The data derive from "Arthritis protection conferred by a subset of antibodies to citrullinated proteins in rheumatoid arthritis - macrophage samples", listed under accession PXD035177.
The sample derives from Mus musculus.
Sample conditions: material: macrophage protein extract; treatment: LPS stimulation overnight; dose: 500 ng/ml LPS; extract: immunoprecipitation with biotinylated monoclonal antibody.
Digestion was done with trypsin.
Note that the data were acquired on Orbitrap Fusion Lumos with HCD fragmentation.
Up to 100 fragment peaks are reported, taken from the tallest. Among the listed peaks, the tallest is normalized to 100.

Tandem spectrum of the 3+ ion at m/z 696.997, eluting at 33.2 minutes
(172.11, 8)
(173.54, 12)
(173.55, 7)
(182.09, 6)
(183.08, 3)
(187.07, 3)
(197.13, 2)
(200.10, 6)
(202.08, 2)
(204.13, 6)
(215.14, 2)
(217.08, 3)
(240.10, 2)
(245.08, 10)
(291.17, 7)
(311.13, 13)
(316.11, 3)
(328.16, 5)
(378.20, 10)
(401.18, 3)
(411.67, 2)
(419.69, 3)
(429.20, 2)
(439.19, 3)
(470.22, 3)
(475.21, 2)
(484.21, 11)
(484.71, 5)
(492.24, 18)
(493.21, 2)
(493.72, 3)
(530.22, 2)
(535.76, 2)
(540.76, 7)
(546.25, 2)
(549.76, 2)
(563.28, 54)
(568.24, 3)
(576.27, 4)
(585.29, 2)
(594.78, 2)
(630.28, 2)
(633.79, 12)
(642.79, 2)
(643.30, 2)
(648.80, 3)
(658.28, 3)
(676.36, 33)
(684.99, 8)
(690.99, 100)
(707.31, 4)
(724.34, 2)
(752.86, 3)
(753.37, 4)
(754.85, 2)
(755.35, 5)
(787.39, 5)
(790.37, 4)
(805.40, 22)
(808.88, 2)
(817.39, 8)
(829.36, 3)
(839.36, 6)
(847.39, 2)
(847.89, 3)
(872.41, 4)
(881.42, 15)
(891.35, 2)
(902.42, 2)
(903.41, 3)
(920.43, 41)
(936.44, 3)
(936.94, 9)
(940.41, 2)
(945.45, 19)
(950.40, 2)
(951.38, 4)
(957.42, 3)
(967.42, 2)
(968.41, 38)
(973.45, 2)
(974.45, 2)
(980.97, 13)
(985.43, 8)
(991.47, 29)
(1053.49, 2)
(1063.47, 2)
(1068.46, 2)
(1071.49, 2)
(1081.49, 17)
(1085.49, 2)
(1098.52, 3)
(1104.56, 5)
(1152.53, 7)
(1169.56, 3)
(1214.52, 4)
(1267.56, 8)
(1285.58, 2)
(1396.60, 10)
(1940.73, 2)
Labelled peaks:
precursor-H2O³⁺	690.99
y6	563.28
y9	920.43
b8-NH3	968.41
y7	676.36
y10	991.47
y8	805.40
y17²⁺	945.45
y5	492.24
b9-NH3	1081.49
y16²⁺	881.42
b3-NH3	311.13
y18²⁺	980.97
b11-H2O²⁺	633.79
b8-H2O²⁺	484.21
internal DE	245.08
y4	378.20
b12-NH3	1396.60
y17-NH3²⁺	936.94
a2	172.11
y15²⁺	817.39
b8	985.43
b11-NH3	1267.56
b10-NH3	1152.53
y3	291.17
b9-H2O²⁺	540.76
y2	204.13
b7-NH3	839.36
b2	200.10
b2-H2O	182.09
b8-NH3²⁺	484.71
b3	328.16
y11	1104.56
y8-H2O	787.39
b12²⁺	707.31
y14²⁺ iso1	753.37
b14-H2O²⁺	790.37
b10-H2O²⁺	576.27
y16-H2O²⁺	872.41
internal ERD	401.18
b7-H2O²⁺	419.69
b2-NH3	183.08
b9	1098.52
y9-NH3	903.41
y17-H2O²⁺	936.44
internal AD	187.07
internal ADE	316.11
b15-NH3²⁺	847.89
b4-NH3	439.19
b10	1169.56
internal DE-CO	217.08
y14²⁺	752.86
b5-NH3	568.24
y6-NH3	546.25
internal ERDE	530.22
y9-H2O	902.42
b11²⁺ iso1	643.30
y5-NH3	475.21
b11²⁺	642.79
b13-H2O²⁺	754.85
b8²⁺	493.21
internal DELA	429.20
b8-H2O	967.42
b9²⁺	549.76
y10-H2O iso1	974.45
internal NS	202.08
y10-H2O	973.45
y15-NH3²⁺	808.88
b15-H2O²⁺	847.39
b6-NH3	724.34
Sequences that fit:
1. QAQQERDELADEIANSSGK, 99%
PTMs: none
Formula: C83H137N27O36
Theoretical neutral mass: 2087.9720 Da
Intensity explained: 88%
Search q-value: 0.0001
Taxon: Mus musculus
Residues the ladder does not order: R6-E8, G18-K19